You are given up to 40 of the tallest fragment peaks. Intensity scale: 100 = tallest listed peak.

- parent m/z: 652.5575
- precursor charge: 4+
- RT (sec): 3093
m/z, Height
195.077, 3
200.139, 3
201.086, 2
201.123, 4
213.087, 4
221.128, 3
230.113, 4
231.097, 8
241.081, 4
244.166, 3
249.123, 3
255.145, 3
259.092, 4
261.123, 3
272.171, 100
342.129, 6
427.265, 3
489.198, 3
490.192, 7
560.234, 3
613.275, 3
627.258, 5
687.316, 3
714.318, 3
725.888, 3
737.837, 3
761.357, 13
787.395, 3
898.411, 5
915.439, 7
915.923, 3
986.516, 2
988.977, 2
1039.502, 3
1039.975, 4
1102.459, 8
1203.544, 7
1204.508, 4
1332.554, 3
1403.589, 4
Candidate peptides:
1. EETFAKVQAETGGDFVHPYNDPR (strong, 90%)
Formula: C115H167N31O39; Monoisotopic mass: 2606.2037 Da; Share of listed intensity explained: 71%; Backbone bonds with an ion: 6 of 22; Protein: beta-hydroxyaspartate dehydratase (bhcB, A1B8Z2); Protein's organism: Paracoccus denitrificans; Residues whose order the peaks leave open: T3-E10, G12-V16, P18-D21, P22-R23
What each peak is: 200.139 internal AK | 201.086 internal AE | 213.087 internal DP | 221.128 internal TF-CO | 231.097 a2 | 241.081 b2-H2O | 249.123 internal TF | 255.145 y2-NH3 | 259.092 b2 | 261.123 internal PY | 272.171 y2 | 342.129 b3-H2O | 427.265 internal AKVQ | 489.198 b4-H2O | 490.192 internal PYND | 560.234 b5-H2O | 687.316 y12(2+) | 737.837 y13(2+) | 761.357 y6 | 787.395 b7-H2O | 898.411 y7

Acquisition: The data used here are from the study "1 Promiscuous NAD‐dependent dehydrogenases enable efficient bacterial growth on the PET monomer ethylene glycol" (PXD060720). The origin of the sample is Paracoccus denitrificans SD1. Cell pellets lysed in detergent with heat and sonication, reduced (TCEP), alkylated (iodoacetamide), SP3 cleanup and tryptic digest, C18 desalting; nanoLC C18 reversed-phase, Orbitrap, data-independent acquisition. Recorded for this sample: material: cells. The peptides result from digestion with trypsin. Tandem mass spectra were obtained on Orbitrap Exploris 480 by means of HCD fragmentation.